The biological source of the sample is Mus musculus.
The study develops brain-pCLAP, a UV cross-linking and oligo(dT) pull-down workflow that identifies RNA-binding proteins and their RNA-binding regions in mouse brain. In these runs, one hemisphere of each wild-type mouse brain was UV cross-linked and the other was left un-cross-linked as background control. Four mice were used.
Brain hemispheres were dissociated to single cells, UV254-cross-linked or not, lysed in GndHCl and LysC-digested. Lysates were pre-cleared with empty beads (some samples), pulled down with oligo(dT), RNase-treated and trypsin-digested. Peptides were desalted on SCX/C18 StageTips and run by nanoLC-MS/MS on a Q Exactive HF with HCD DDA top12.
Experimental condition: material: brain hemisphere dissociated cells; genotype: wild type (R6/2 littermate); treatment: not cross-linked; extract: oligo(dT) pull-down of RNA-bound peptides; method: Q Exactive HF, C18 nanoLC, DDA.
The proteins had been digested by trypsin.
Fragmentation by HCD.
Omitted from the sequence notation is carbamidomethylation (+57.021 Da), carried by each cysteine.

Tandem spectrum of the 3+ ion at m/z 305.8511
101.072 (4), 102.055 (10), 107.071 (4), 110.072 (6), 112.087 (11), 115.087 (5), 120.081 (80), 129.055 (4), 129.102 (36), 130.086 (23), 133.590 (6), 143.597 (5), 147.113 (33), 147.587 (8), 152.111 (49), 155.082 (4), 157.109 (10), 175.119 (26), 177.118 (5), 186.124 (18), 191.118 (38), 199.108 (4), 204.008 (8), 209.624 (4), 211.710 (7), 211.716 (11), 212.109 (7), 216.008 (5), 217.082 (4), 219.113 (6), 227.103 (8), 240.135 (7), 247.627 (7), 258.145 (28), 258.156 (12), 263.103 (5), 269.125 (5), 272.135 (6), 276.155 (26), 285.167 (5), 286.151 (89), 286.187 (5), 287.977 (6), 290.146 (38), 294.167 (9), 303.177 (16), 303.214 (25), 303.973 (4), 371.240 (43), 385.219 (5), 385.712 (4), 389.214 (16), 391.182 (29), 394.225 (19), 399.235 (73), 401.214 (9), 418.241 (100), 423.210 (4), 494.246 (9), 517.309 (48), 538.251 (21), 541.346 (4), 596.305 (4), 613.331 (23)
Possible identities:
1. RELVDRK 0.85
2. REIVDRK 0.15
I/L variants: identical fragment masses.
PTMs: none | Chemical formula: C38H70N14O12 | Calculated mass: 914.5298 Da | Explained intensity: 57% | Backbone bonds with an ion: 5 of 6 | Residues whose order the peaks leave open: R1-E2
Fragment ions (first sequence):
y3: 418.241
b2: 286.151
b3: 399.235
y2^2: 152.111
y4: 517.309
a3: 371.240
b3-18^2: 191.118
y1-18: 129.102
y1: 147.113
y2: 303.214
b5: 613.331
y1-17: 130.086
a2: 258.156
imm(R-17): 112.087
imm(E): 102.055
y3-17: 401.214
int. DR: 272.135
b2-17: 269.125
y2-17^2: 143.597
y2-17: 286.187
b6^2: 385.219
b5-17: 596.305
y3^2: 209.624